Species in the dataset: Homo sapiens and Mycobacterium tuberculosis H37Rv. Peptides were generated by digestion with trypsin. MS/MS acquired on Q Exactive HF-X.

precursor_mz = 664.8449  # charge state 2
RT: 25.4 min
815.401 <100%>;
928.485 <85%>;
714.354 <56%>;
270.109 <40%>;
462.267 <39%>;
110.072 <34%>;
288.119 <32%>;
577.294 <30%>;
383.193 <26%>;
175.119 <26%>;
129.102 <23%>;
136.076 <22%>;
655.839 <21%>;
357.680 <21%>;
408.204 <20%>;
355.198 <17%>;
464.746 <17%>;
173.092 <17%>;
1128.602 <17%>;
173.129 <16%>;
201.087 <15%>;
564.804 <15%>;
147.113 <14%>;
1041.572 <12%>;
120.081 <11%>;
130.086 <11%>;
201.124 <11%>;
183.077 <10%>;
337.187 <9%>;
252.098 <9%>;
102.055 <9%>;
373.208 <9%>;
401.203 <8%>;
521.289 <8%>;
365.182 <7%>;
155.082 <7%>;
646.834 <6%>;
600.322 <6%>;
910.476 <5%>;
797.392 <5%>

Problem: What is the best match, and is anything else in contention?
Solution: EASILTHDSSIR
Probability correct: 99%
Close rivals: none

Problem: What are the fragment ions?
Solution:
a1 102.06
imm(H) 110.07
a2 173.09
internal SI-CO 173.13
y1 175.12
b2-H2O 183.08
b2 201.09
internal SI 201.12
b3-H2O 270.11
b3 288.12
y6 2+ 357.68
a4 373.21
b4-H2O 383.19
b4 401.20
y7 2+ 408.20
y4 462.27
y8 2+ 464.75
y9 2+ 521.29
y10 2+ 564.80
y5 577.29
y11 2+ 600.32
p-H2O 2+ 655.84
y6 714.35
y7-H2O 797.39
y7 815.40
y8-H2O 910.48
y8 928.49
y9 1041.57
y10 1128.60